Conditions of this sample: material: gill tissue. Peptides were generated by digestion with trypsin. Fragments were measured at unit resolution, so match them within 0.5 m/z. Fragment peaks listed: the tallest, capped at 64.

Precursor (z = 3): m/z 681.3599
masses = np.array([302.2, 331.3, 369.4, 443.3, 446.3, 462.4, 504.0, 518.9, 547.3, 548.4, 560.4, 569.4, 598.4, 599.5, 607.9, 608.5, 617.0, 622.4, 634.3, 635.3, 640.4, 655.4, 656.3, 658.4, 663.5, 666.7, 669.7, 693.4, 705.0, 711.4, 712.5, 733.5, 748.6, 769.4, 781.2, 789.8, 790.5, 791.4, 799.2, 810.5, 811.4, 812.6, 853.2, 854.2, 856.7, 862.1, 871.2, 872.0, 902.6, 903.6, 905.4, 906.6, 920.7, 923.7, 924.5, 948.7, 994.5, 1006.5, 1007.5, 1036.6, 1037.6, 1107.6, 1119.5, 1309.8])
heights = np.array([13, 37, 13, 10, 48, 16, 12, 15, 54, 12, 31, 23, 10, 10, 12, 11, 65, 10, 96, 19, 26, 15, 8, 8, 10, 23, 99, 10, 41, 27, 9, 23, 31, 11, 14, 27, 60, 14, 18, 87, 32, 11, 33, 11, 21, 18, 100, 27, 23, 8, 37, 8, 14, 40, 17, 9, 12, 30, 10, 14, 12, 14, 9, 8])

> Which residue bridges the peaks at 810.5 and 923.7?
The gap is 113.2, which matches leucine or isoleucine (L/I), residue mass 113.1.

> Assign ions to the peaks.
y3: 331.3
y4: 446.3
y5: 547.3
y6: 634.3
y7: 733.5
y8: 790.5
y9: 905.4
y10: 1006.5
y10 2+: 504.0
y11: 1119.5
y11 2+: 560.4
y12 2+: 617.0
y13 2+: 666.7
y17 2+: 871.2
y18 2+: 920.7
b3: 302.2
b6: 640.4
b7: 711.4
b8: 810.5
b9: 923.7
b10: 1036.6
b10 2+: 518.9
b11 2+: 569.4
b13: 1309.8
b13 2+: 655.4
b14 2+: 705.0
b15 2+: 748.6
b16 2+: 799.2
b17 2+: 856.7
b19 2+: 948.7
y12-H2O 2+: 607.9
b6-H2O: 622.4
y5 isotope: 548.4
y6 isotope: 635.3
b7 isotope: 712.5
y8 isotope: 791.4
b8 isotope: 811.4
b9 isotope: 924.5
y10 isotope: 1007.5

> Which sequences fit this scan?
* SDVPQIAVIITDGVSTDPSK, probability 99%

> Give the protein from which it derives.
Collagen (D0QR01, Bathymodiolus thermophilus), residues 57 to 76.

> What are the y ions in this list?
y3, y4, y5, y6, y7, y8, y9, y10, y11, y12, y13, y17 and y18.